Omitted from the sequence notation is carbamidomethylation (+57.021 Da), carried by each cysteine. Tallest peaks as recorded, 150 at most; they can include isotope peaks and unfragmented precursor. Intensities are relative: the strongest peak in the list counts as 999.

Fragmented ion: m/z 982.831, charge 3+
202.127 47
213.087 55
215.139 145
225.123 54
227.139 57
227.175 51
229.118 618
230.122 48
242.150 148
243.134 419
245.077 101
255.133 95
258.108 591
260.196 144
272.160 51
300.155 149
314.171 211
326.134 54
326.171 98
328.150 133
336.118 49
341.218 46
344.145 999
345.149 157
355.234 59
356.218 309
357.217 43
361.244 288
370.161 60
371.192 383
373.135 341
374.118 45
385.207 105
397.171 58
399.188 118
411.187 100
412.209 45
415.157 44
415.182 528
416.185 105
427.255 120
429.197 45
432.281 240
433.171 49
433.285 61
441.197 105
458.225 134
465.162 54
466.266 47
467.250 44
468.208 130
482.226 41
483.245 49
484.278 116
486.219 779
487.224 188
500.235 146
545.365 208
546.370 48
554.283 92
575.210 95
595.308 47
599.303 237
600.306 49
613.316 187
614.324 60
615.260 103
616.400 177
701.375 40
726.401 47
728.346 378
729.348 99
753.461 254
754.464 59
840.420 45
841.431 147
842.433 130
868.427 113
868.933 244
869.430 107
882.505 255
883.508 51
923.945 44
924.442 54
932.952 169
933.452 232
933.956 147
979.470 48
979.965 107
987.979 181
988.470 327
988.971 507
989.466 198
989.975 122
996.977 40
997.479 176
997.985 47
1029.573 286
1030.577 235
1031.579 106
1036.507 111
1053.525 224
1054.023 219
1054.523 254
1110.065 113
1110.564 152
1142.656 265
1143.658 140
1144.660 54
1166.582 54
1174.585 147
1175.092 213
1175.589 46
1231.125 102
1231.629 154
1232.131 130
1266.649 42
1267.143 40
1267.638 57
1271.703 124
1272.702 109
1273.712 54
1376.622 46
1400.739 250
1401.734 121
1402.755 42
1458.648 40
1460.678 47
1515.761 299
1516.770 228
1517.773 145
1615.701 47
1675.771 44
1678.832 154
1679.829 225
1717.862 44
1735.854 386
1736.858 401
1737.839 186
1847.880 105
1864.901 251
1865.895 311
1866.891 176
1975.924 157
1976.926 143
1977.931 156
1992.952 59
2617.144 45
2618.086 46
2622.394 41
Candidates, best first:
  DLDAALELLQEGYDEELFEHALATLK | 99%
Mods: none; Formula: C132H204N30O46; Backbone bonds with an ion: 23 of 25; Protein's organism: Coprothermobacter proteolyticus; Observed mass: 2945.471 Da; Order not shown by the fragments: D1-L2, L25-K26
What each peak is:
m/z 260.196: y2
m/z 361.244: y3
m/z 432.281: y4
m/z 545.365: y5
m/z 616.400: y6
m/z 753.461: y7
m/z 882.505: y8
m/z 1029.573: y9
m/z 1142.656: y10
m/z 1271.703: y11
m/z 1400.739: y12
m/z 1515.761: y13
m/z 1678.832: y14
m/z 1735.854: y15
m/z 868.427: y15 2+
m/z 1864.901: y16
m/z 932.952: y16 2+
m/z 1992.952: y17
m/z 996.977: y17 2+
m/z 1053.525: y18 2+
m/z 1110.065: y19 2+
m/z 1174.585: y20 2+
m/z 1231.125: y21 2+
m/z 1266.649: y22 2+
m/z 229.118: b2
m/z 344.145: b3
m/z 415.182: b4
m/z 486.219: b5
m/z 599.303: b6
m/z 728.346: b7
m/z 841.431: b8
m/z 1675.771: b15
m/z 1847.880: y16-NH3
m/z 923.945: y16-H2O 2+
m/z 1975.924: y17-NH3
m/z 987.979: y17-H2O 2+
m/z 988.470: y17-NH3 2+
m/z 326.134: b3-H2O
m/z 397.171: b4-H2O
m/z 468.208: b5-H2O
m/z 458.225: a5
m/z 215.139: internal TL
m/z 225.123: internal LE-H2O
m/z 227.175: internal LL
m/z 242.150: internal LQ
m/z 243.134: internal LE
m/z 245.077: internal DE
m/z 258.108: internal QE
m/z 300.155: internal LDA
m/z 314.171: internal ALE
m/z 336.118: internal GYD
m/z 355.234: internal LLQ
m/z 356.218: internal LEL
m/z 371.192: internal LQE
m/z 374.118: internal DEE
m/z 385.207: internal AALE
m/z 427.255: internal ALEL
m/z 465.162: internal EGYD
m/z 484.278: internal ELLQ
m/z 230.122: b2 13C
m/z 345.149: b3 13C
m/z 416.185: b4 13C
m/z 433.285: y4 13C
m/z 487.224: b5 13C
m/z 546.370: y5 13C
m/z 600.306: b6 13C
m/z 729.348: b7 13C
m/z 754.464: y7 13C
m/z 842.433: b8 13C
m/z 883.508: y8 13C
m/z 924.442: y16-H2O 2+ 13C
m/z 933.452: y16 2+ 13C
m/z 933.956: y16 2+ 13C2
m/z 988.971: y17-NH3 2+ 13C
m/z 989.466: y17-NH3 2+ 13C2
m/z 989.975: y17-NH3 2+ 13C3
m/z 1030.577: y9 13C
m/z 1031.579: y9 13C2
m/z 1054.023: y18 2+ 13C
m/z 1054.523: y18 2+ 13C2
m/z 1110.564: y19 2+ 13C
m/z 1143.658: y10 13C
m/z 1144.660: y10 13C2
m/z 1175.092: y20 2+ 13C
m/z 1175.589: y20 2+ 13C2
m/z 1231.629: y21 2+ 13C
m/z 1232.131: y21 2+ 13C2
m/z 1267.143: y22 2+ 13C
m/z 1267.638: y22 2+ 13C2
m/z 1272.702: y11 13C
m/z 1273.712: y11 13C2
m/z 1401.734: y12 13C
m/z 1516.770: y13 13C
m/z 1517.773: y13 13C2
m/z 1679.829: y14 13C
m/z 1736.858: y15 13C
m/z 1865.895: y16 13C
m/z 1866.891: y16 13C2
m/z 1976.926: y17-NH3 13C
m/z 1977.931: y17-NH3 13C2

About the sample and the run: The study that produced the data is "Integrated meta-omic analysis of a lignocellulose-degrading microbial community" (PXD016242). Conditions of this sample: organism: SEM1b microbial consortium (Ruminiclostridium thermocellum, Coprothermobacter proteolyticus, Methanothermobacter thermautotrophicus and others); material: cells from culture; medium: spruce cellulose medium; time: 23 h. Digestion protease: trypsin. Recorded with HCD fragmentation (instrument: Q Exactive).